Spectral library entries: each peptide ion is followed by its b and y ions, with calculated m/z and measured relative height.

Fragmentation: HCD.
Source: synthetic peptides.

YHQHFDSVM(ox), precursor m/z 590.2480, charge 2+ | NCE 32
[166.053,100] y1+
[265.122,17] y2+
[301.130,29] b2+
[352.154,3] y3+
[414.675,17] b6++
[429.188,14] b3+
[458.191,23] b7++
[467.181,2] y4+
[507.725,3] b8++
[508.716,4] y8++
[566.247,12] b4+
[713.315,7] b5+
[751.308,2] y6+
[828.342,17] b6+
[879.367,4] y7+
[915.374,16] b7+
[1014.443,10] b8+

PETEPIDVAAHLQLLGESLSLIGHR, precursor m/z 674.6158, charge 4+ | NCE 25
[227.103,50] b2+
[341.703,13] y6++
[369.199,52] y3+
[457.193,25] b4+
[482.283,57] y4+
[534.793,11] y10++
[595.367,13] y5+
[637.325,15] b12++
[638.702,19] y18+++
[682.399,56] y6+
[701.354,22] b13++
[747.090,100] y21+++
[814.438,32] b15++
[823.787,55] y23+++
[836.978,18] y15++
[842.949,15] b16++
[907.470,24] b17++
[950.986,23] b18++
[1007.528,18] b19++

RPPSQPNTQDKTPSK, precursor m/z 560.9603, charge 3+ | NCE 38
[147.113,21] y1+
[234.145,13] y2+
[331.198,44] y3+
[432.245,16] y4+
[438.246,27] b4+
[561.270,16] b10++
[566.305,100] b5+
[675.367,17] y6+
[777.400,14] b7+
[904.473,15] y8+

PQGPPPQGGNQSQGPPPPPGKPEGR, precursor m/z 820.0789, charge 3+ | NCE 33
[175.119,2] y1+
[226.119,60] b2+
[232.140,17] y2+
[283.140,38] b3+
[370.706,6] y7++
[380.193,13] b4+
[419.233,26] y8++
[458.236,32] y4+
[467.759,51] y9++
[477.246,18] b5+
[516.285,62] y10++
[564.812,78] y11++
[586.331,3] y5+
[593.322,22] y12++
[643.352,5] y6+
[700.868,5] y14++
[702.357,21] b7+
[740.405,23] y7+
[759.378,9] b8+
[816.400,6] b9+
[837.458,61] y8+
[850.429,4] y17++
[878.940,14] y18++
[930.443,8] b10+
[934.510,98] y9+
[942.969,3] y19++
[991.496,25] y20++
[1031.563,100] y10+
[1040.022,46] y21++
[1058.501,8] b11+
[1088.548,29] y22++
[1117.059,69] y23++
[1128.616,36] y11+
[1145.533,8] b12+
[1181.088,3] y24++
[1185.637,32] y12+
[1273.592,8] b13+
[1330.613,26] b14+
[1400.728,5] y14+
[1427.666,3] b15+

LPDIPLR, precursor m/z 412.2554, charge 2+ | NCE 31
[175.119,19] y1+
[211.144,9] b2+
[249.674,1] y4++
[288.203,2] y2+
[326.171,23] b3+
[355.713,99] y6++
[385.256,96] y3+
[439.255,1] b4+
[498.340,93] y4+
[536.308,1] b5+
[613.367,100] y5+
[710.420,47] y6+

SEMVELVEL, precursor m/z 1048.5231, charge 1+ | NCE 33
[217.082,68] b2+
[348.122,100] b3+
[447.191,42] b4+
[576.233,62] b5+
[689.317,12] b6+

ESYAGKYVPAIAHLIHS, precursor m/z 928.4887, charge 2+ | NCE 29
[217.082,6] b2+
[243.109,59] y2+
[356.193,20] y3+
[380.145,17] b3+
[451.182,11] b4+
[469.277,10] y4+
[479.777,1] y9++
[508.204,6] b5+
[533.764,1] b10++
[590.306,1] b11++
[606.336,18] y5+
[625.824,2] b12++
[636.299,13] b6+
[674.890,5] y12++
[677.373,16] y6+
[694.354,40] b13++
[703.401,8] y13++
[738.920,9] y14++
[750.896,40] b14++
[790.457,5] y7+
[799.362,30] b7+
[807.438,26] b15++
[820.451,7] y15++
[861.494,4] y8+
[863.967,7] y16++
[875.967,26] b16++
[898.430,42] b8+
[958.547,100] y9+
[995.483,1] b9+
[1057.615,24] y10+
[1066.520,4] b10+
[1179.604,8] b11+
[1220.679,35] y11+
[1250.642,14] b12+
[1348.774,4] y12+
[1387.700,5] b13+
[1405.795,13] y13+
[1476.832,3] y14+
[1500.785,10] b14+
[1613.869,14] b15+

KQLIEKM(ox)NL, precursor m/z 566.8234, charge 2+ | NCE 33
[132.102,21] y1+
[246.145,23] y2+
[257.161,41] b2+
[370.245,56] b3+
[393.180,40] y3+
[483.329,44] b4+
[501.276,46] b8++
[521.275,84] y4+
[612.372,66] b5+
[650.318,67] y5+
[740.466,82] b6+
[763.402,82] y6+
[876.486,100] y7+
[1004.544,45] y8+